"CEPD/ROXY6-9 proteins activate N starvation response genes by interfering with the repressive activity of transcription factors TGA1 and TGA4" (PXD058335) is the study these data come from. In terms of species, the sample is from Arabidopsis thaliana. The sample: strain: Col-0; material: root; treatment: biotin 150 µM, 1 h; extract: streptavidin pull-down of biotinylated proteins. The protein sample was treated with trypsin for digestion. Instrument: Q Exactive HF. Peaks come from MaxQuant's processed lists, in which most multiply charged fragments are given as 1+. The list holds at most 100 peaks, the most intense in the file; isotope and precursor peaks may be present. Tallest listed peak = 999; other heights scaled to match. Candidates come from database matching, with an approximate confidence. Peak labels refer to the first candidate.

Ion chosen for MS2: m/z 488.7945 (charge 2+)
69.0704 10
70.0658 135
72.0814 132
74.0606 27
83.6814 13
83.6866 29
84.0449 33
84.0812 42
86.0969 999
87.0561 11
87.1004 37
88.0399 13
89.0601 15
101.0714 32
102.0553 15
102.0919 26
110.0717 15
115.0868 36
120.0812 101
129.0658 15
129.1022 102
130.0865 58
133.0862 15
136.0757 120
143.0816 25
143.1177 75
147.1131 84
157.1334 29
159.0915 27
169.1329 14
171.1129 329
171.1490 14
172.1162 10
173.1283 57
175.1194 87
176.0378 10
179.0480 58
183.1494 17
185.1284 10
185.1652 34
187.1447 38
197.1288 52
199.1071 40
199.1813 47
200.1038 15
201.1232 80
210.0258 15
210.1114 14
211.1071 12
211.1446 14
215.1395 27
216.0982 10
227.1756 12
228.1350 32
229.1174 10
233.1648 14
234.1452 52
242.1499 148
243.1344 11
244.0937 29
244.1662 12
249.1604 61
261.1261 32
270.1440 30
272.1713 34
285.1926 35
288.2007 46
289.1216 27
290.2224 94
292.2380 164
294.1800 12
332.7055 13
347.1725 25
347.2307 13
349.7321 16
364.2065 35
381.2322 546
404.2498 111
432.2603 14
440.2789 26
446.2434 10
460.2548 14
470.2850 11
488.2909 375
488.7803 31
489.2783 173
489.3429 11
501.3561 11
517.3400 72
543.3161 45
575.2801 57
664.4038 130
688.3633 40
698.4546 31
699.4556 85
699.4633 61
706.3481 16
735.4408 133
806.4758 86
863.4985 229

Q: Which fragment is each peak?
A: 147.1131 (y1), 234.1452 (y2), 347.2307 (y3), 404.2498 (y4), 517.3400 (y5), 664.4038 (y6), 332.7055 (y6²⁺), 735.4408 (y7), 806.4758 (y8), 863.4985 (y9), 171.1129 (b2), 242.1499 (b3), 460.2548 (b5), 129.1022 (y1-H2O), 130.0865 (y1-NH3), 143.1177 (a2), 432.2603 (a5), 101.0714 (int GA-CO), 115.0868 (int AA-CO), 129.0658 (int GA), 143.0816 (int AA), 173.1283 (int LS-CO), 200.1038 (int GAA), 201.1232 (int LS), 347.1725 (int GAAF), 84.0812 (imm. K-NH3), 86.0969 (imm. L/I), 120.0812 (imm. F), 87.1004 (imm. L/I isotope), 172.1162 (b2 isotope)

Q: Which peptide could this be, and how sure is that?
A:
- LGAAFIGLSK, very high, 99%

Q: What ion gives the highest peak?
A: Identity of m/z 86.0969: imm. L/I - the immonium ion of leucine or isoleucine.

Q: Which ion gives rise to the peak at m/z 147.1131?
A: The ion y1 accounts for m/z 147.1131: the last residue (K), charge 1+.

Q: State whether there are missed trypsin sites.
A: No missed sites.

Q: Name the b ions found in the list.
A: b2, b3 and b5.